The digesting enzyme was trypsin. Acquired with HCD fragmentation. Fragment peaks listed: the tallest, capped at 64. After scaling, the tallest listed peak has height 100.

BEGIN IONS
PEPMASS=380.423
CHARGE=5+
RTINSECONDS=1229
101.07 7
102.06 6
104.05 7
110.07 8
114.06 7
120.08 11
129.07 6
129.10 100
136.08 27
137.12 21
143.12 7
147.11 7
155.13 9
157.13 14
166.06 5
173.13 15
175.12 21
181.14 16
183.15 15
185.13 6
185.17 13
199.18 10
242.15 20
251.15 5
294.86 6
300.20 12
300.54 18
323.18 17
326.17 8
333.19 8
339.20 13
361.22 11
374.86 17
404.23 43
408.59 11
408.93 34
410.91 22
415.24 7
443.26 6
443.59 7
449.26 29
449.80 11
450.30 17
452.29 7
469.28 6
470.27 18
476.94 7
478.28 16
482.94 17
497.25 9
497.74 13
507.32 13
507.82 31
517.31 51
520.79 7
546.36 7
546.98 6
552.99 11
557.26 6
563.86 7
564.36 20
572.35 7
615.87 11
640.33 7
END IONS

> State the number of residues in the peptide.
It contains 16 residues.

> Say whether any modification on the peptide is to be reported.
Yes. On the peptide: acetylation on the N-terminus.

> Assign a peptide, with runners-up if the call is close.
(ac)-AKPLTDSEKRKQISVR - very strong

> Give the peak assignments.
101.07 → Q immonium
102.06 → E immonium
114.06 → b1
175.12 → y1
242.15 → b2
326.17 → b6-NH3^2
339.20 → b3
361.22 → y3
410.91 → y10^3
449.26 → y11^3
452.29 → b4
482.94 → y12^3
552.99 → y14^3
572.35 → y9^2
615.87 → y10^2